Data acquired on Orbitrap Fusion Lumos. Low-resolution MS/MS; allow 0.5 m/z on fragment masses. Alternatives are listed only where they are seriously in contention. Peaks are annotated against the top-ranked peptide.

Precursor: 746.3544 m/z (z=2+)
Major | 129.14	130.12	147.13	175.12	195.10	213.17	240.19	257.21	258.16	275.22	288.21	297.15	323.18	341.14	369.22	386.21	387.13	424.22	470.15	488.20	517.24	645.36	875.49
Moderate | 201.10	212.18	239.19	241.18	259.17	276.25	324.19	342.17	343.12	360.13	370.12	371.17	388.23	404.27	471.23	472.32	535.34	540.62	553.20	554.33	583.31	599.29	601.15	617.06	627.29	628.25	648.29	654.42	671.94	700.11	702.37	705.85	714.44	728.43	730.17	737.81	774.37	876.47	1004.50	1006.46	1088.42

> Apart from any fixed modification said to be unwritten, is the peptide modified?
Yes, it bears cyclisation to pyroglutamate on the N-terminus and oxidation on M4.

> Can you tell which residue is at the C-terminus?
Lysine, K.

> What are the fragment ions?
147.13 = y1 +K | 275.22 = y2 +Q | 404.27 = y3 +E | 517.24 = y4 +L | 645.36 = y5 +K | 774.37 = y6 +E | 875.49 = y7 +T | 1004.50 = y8 +E | 213.17 = b2 +[Gln->pyro-Glu]-QT | 341.14 = b3 +Q | 488.20 = b4 +M[Oxidation] | 1088.42 = b9 | 129.14 = y1-H2O | 257.21 = y2-H2O | 258.16 = y2-NH3 | 386.21 = y3-H2O | 195.10 = b2-H2O | 323.18 = b3-H2O | 470.15 = b4-H2O | 599.29 = b5-H2O | 876.47 = y7 M+1

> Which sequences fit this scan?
{"[Gln->pyro-Glu]-QTQM[Oxidation]ETEKLEQK": "99%"}

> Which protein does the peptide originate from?
Presequence protease, mitochondrial (Pitrm1, Q8K411), residues 514 to 525.

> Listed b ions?
b2, b3, b4 and b9.

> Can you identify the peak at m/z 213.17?
Peak at m/z 213.17, assigned b2: the first 2 residues (QT), charge 1+.